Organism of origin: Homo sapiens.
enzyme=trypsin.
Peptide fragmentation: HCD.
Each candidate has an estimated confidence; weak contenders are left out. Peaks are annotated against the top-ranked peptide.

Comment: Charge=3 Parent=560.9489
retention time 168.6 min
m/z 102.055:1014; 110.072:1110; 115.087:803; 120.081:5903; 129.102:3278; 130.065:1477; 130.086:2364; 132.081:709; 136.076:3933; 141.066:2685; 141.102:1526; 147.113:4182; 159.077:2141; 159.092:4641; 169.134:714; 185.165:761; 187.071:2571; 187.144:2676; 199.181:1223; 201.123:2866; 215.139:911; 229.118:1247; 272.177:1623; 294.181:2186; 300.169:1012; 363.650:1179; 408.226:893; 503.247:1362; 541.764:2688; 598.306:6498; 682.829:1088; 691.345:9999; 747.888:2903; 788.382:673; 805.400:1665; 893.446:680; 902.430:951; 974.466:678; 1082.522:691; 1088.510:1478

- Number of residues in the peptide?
  Its length is 13 residues.

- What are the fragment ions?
  y1 +K 147.113, y2 +F 294.181, y3 +N 408.226, y8 1082.522, y8 2+ 541.764, y9 2+ +L 598.306, y10 2+ +W 691.345, y11 2+ +I 747.888, y12 2+ +D 805.400, b2 +AD 187.071, y1-H2O 129.102, y1-NH3 130.086, y10-NH3 2+ 682.829, a2 159.077, int. DI-CO 201.123, int. DI 229.118, int. IW-CO 272.177, int. IW 300.169, imm. F 120.081, imm. W 159.092

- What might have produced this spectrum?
  ADIWLMRNSWNFK (99%)

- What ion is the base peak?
  For m/z 691.345, the assignment is y10 2+: the last 10 residues (WLMRNSWNFK), charge 2+.

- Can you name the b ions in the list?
  b2.